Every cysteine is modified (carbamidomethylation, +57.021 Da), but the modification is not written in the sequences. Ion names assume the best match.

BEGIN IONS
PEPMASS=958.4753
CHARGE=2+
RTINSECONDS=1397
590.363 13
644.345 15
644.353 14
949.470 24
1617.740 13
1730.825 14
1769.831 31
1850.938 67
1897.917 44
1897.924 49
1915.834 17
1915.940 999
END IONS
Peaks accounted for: 644.353 [y5]; 1617.740 [y12]; 1730.825 [y13]; 590.363 [b5]; 1769.831 [b14]; 949.470 [p-H2O^2]; 1915.940 [p]
Proposed sequence: GKLYKQEM[+15.9949]YDHNFVK (fairly confident)
Modifications: oxidation on M8 | Molecular formula: C87H130N22O25S | Monoisotopic mass: 1914.9298 Da | Cleavages seen: 5 of 14 | Order not fixed by the main ion series: G1-K2, Y4-K5, Q6-D10, H11-V14

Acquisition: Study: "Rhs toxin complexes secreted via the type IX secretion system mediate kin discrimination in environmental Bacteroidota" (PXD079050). Sample species: Chryseobacterium nematophagum. Experimental condition: material: culture supernatant (secreted proteins); genotype: wild type; time: overnight culture; extract: TCA precipitation. Proteins were digested with trypsin. Analysis was carried out on timsTOF HT.